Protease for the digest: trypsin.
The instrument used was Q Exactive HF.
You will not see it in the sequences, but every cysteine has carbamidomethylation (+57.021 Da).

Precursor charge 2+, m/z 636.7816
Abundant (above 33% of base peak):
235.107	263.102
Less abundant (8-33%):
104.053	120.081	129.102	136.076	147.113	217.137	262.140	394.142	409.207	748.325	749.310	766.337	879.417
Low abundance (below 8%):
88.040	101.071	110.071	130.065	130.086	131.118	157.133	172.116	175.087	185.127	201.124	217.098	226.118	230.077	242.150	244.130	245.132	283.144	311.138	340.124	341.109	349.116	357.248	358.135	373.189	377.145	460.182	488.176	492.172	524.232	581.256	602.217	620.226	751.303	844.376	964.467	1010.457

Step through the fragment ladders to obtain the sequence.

The precursor, m/z 636.7816 with charge state 2+, has neutral mass 1271.549 Da.

y ladder (C-terminus first), start = water + proton (19.018):
y1 147.113: +128.095 = K
y2 262.140: +115.027 = D
y3 409.207: +147.067 = F
y4 524.232: +115.025 = D
y5 581.256: +57.024 = G
y7 766.337: +185.081 = possibly A + N, or G + Q (order not shown)
y8 879.417: +113.080 = L/I
y9 1010.457: +131.040 = M
The whole peptide (MH+) lies 262.10 above the last y ion, matching possibly D + F, or M + M (order not shown)

b ladder as read from the N-terminus, with a proton (1.007) as the base:
b2 263.102: +262.095 = possibly D + F, or M + M (order not shown)
b3 394.142: +131.040 = M

That gives [gap 262.095]ML[gap 185.081]GDFDK; these steps do not settle the rest. I and L are not distinguished.

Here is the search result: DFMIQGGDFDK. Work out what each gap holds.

The gap of 262.095 is DF, calculated 262.095.
The gap of 185.081 is QG, calculated 185.080.
The peptide's calculated mass is 1271.549 Da.

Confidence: 99%
Marked peaks: 235.11 a2, 263.10 b2, 120.08 imm F, 104.05 imm M, 749.31 y7-NH3, 217.14 MI-CO internal, 879.42 y8, 394.14 b3, 262.14 y2, 147.11 y1, 409.21 y3, 766.34 y7, 129.10 y1-H2O, 748.33 y7-H2O, 1010.46 y9, 130.09 y1-NH3, 101.07 imm Q, 242.15 IQ internal, 230.08 GGD internal, 581.26 y5, 524.23 y4, 358.14 QGGD internal, 245.13 MI internal, 88.04 a1, 244.13 y2-H2O, 373.19 MIQ internal, 377.15 GGDF internal